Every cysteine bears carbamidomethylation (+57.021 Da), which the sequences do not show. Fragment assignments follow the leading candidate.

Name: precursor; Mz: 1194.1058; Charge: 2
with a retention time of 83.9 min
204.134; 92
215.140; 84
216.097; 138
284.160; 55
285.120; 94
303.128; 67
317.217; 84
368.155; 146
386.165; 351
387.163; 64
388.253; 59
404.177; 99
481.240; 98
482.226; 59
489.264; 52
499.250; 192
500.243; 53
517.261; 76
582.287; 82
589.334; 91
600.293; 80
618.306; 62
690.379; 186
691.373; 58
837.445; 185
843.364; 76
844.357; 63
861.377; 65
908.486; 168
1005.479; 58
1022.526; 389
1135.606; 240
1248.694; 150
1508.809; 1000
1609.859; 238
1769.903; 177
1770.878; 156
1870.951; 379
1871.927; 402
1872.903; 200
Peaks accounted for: 204.13 y2 +GK, 317.22 y3 +L, 388.25 y4 +A, 589.33 y6 +NS, 690.38 y7 +T, 837.45 y8 +F, 908.49 y9 +A, 1022.53 y10 +N, 1135.61 y11 +I, 1248.69 y12 +L, 1508.81 y14 +PY, 1609.86 y15 +T, 1769.90 y16 +C, 1870.95 y17 +T, 216.10 b2 +TN, 303.13 b3 +S, 404.18 b4 +T, 517.26 b5 +I, 618.31 b6 +T, 285.12 b3-18, 386.17 b4-18, 499.25 b5-18, 500.24 b5-17, 600.29 b6-18, 861.38 b8-18, 489.26 a5, 215.14 TI internal
Proposed sequence: TNSTITCTPYLINAFTNSALGK [high]
PTMs: only the fixed ones
Molecular formula: C104H167N27O35S
Monoisotopic mass: 2386.1839 Da
Error: +5.5 ppm
Intensity explained: 76%
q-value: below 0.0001
Protein: Major facilitator superfamily (MFS) profile domain-containing protein (A0A7M7TCX0)
Species: Nasonia vitripennis
Observed mass: 2386.197 Da
Residues whose order the peaks leave open: T1-N2, P9-Y10, N17-S18, G21-K22

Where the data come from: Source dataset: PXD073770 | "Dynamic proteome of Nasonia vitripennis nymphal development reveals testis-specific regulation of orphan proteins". Sample organism: Nasonia vitripennis. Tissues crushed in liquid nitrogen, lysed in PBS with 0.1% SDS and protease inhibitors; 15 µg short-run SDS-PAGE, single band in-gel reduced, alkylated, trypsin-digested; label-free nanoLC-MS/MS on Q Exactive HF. Proteins were digested with trypsin. The measurements were made on Q Exactive HF.